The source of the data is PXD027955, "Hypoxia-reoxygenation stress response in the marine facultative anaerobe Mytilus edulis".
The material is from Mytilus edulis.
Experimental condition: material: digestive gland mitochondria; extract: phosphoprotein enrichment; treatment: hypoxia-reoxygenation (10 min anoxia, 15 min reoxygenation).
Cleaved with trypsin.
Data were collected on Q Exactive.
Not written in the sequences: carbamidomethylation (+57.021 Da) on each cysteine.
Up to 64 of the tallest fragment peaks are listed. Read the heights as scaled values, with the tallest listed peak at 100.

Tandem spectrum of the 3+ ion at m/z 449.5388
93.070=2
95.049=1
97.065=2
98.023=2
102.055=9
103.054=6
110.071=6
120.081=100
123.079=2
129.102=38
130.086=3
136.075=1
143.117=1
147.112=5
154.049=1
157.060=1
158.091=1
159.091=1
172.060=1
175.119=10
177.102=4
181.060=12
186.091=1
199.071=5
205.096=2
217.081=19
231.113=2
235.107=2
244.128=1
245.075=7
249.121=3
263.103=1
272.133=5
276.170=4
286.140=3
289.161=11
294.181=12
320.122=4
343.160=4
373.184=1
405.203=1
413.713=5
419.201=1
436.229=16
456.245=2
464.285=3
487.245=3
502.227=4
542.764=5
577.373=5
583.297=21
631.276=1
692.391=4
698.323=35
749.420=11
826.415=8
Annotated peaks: 120.081 [imm. F]; 698.323 [y5]; 583.297 [y4]; 217.081 [a2]; 436.229 [y3]; 289.161 [y2]; 175.119 [y1]; 102.055 [imm. E]; 826.415 [y6]; 245.075 [b2]; 542.764 [y8-H2O^2]; 413.713 [y6^2]; 272.133 [y2-NH3]; 276.170 [FK internal]; 487.245 [y7^2]; 235.107 [DF-CO internal]; 405.203 [y6-NH3^2]; 419.201 [y3-NH3]; 158.091 [y1-NH3]; 263.103 [DF internal]; 244.128 [KD internal]; 631.276 [b5-H2O]
Suggested sequence: DEEFKDFFNR [99%]
Mods: none
Explained intensity: 63%
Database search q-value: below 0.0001